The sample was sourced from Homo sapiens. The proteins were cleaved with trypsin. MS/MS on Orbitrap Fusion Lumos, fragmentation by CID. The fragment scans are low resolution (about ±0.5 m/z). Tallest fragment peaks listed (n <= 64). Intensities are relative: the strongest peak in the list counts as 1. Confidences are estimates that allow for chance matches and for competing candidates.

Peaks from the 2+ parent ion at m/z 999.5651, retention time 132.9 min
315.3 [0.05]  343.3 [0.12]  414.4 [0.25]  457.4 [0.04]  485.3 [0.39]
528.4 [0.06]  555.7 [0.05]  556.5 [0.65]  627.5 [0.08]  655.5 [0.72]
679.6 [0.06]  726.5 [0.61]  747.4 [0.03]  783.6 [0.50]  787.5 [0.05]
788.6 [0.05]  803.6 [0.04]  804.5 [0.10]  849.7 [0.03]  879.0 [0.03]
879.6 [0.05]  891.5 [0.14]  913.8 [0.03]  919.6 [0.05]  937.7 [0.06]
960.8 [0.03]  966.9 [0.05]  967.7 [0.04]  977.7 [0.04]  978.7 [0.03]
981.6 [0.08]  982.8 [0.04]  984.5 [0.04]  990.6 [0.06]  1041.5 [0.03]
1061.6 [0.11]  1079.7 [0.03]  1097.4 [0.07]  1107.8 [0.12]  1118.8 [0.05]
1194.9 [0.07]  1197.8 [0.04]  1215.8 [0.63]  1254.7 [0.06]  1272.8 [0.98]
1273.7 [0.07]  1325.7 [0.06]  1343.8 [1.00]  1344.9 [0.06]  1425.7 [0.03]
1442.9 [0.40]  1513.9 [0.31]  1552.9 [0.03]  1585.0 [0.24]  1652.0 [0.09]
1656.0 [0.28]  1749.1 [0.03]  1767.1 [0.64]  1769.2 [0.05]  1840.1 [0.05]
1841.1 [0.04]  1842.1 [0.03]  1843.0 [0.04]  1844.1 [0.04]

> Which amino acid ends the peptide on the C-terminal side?
R = arginine.

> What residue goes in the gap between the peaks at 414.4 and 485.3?
A difference of 70.9 is observed; it matches alanine (A), residue mass 71.0.

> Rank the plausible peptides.
[+229.1629]-LAAAVAGPGGLSGSTLVDGR
Match confidence: near certain

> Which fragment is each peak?
  315.3 a1
  343.3 b1
  414.4 b2
  457.4 a3
  485.3 b3
  528.4 a4
  556.5 b4
  627.5 a5
  655.5 b5
  726.5 b6
  747.4 y7
  783.6 b7
  787.5 y8-NH3
  804.5 y8
  891.5 y9
  919.6 b9-H2O
  937.7 b9
  990.6 p-H2O(2+)
  1061.6 y11
  1079.7 a11
  1107.8 b11
  1118.8 y12
  1194.9 b12
  1197.8 y13-H2O
  1215.8 y13
  1254.7 y14-H2O
  1272.8 y14
  1273.7 y14+i
  1325.7 y15-H2O
  1343.8 y15
  1344.9 y15+i
  1442.9 y16
  1513.9 y17
  1552.9 b16
  1585.0 y18
  1652.0 b17
  1656.0 y19
  1749.1 b18-H2O
  1767.1 b18

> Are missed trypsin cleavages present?
No missed cleavages.

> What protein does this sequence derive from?
Ubiquitin carboxyl-terminal hydrolase 24 (USP24, Q9UPU5), residues 682 to 701.

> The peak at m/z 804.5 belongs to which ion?
m/z 804.5 is labelled y8, which refers to the last 8 residues (GSTLVDGR), charge 1+.

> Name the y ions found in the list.
y7, y8, y9, y11, y12, y13, y14, y15, y16, y17, y18 and y19.